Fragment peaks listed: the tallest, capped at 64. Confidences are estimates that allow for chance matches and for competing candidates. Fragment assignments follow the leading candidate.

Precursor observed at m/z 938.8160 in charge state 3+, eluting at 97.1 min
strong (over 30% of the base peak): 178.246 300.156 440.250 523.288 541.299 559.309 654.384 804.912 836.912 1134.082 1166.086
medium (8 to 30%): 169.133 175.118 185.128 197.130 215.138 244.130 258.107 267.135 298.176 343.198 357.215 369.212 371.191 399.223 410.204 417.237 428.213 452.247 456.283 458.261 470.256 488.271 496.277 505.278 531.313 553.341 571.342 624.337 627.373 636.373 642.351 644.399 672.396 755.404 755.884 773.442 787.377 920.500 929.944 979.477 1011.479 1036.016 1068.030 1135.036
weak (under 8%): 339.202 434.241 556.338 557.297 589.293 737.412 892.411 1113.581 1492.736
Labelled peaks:
ion	m/z
y1	175.118
y8++	589.293
y12++	787.377
y13++	836.912
y15++	929.944
y16++	1011.479
y17++	1068.030
y19++	1166.086
b2	185.128
b3	300.156
b4	371.191
y8-CH4SO	1113.581
y8-CH4SO++	557.297
y13-CH4SO++	804.912
y16-CH4SO++	979.477
y17-CH4SO++	1036.016
y19-CH4SO++	1134.082
a4	343.198
Call: LADALPVLYADVPPSDRPLYYM[+15.9949]YR
Assignment confidence: high, 90%
Modified residues: oxidation on M22
Chemical formula: C131H196N30O37S
Monoisotopic mass: 2813.4098 Da
Mass error: +5.8 ppm
Intensity explained: 30%
Backbone bonds with an ion: 11 of 23
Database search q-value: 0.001
Precursor neutral mass: 2813.426 Da
Stretches of unproven order: L1-A2, P6-V7, A10-D11, P13-D16, R17-Y23

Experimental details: Source species: Moorella thermoacetica ATCC 39073. Conditions of this sample: strain: ATCC 39073. Proteins were digested with trypsin. Measured on Orbitrap Fusion Lumos (HCD).